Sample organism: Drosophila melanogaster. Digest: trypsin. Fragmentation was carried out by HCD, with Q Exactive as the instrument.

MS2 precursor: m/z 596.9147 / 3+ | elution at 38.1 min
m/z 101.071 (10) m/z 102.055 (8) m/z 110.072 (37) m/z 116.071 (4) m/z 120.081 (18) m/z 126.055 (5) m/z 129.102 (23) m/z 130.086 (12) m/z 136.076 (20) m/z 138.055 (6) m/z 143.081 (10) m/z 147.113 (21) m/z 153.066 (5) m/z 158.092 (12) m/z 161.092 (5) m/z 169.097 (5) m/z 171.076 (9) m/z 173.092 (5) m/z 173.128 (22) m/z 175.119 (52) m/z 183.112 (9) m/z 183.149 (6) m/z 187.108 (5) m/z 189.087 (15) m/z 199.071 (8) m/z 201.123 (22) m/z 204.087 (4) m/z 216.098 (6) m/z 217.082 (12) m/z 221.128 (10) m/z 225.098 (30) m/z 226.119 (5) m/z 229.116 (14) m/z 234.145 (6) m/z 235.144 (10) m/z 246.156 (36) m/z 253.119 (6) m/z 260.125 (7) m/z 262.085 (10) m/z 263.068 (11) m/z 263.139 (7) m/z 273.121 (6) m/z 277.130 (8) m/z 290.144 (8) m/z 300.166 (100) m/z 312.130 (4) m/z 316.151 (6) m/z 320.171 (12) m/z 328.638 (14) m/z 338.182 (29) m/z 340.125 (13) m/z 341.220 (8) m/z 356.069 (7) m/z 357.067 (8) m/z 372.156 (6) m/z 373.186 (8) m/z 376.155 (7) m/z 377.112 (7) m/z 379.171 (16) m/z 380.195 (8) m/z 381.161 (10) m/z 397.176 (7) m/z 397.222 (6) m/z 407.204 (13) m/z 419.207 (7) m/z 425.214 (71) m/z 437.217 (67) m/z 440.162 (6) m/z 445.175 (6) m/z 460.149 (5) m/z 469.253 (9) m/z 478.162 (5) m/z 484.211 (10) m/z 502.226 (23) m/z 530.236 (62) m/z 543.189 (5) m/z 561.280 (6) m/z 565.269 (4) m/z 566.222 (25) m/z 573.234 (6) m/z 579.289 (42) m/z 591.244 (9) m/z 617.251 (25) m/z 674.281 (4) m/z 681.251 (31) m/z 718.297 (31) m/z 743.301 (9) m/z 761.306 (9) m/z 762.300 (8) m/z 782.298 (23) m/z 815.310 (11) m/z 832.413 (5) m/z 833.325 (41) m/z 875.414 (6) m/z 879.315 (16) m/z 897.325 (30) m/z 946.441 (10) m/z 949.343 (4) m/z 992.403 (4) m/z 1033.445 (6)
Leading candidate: LDM(+15.99)NTTSLDTDEM(+15.99)DR - 99%
Modified residues: oxidation on M3 and oxidation on M13 | Theoretical neutral mass: 1787.7190 Da | Matched intensity: 29% | Bonds covered: 9 of 14 | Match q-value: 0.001 | Measured neutral mass: 1787.722 Da | Residues the ladder does not order: L1-D2, N4-T5, T6-L8, E12-M13
Matched peaks: {"102.055": "Imm-E", "158.092": "y1-NH3", "175.119": "y1", "201.123": "a2", "229.116": "b2", "273.121": "y2-NH3", "290.144": "y2", "373.186": "y3-CH4SO", "376.155": "b3", "440.162": "y7-H2O++", "502.226": "y4-CH4SO", "566.222": "y4", "573.234": "b5-H2O", "591.244": "b5", "617.251": "y5-CH4SO", "674.281": "b6-H2O", "681.251": "y5", "718.297": "y6-CH4SO", "761.306": "b7-H2O", "762.300": "b7-NH3", "782.298": "y6", "833.325": "y7-CH4SO", "879.315": "y7-H2O", "897.325": "y7", "992.403": "y8-H2O", "1033.445": "y9-CH4SO"}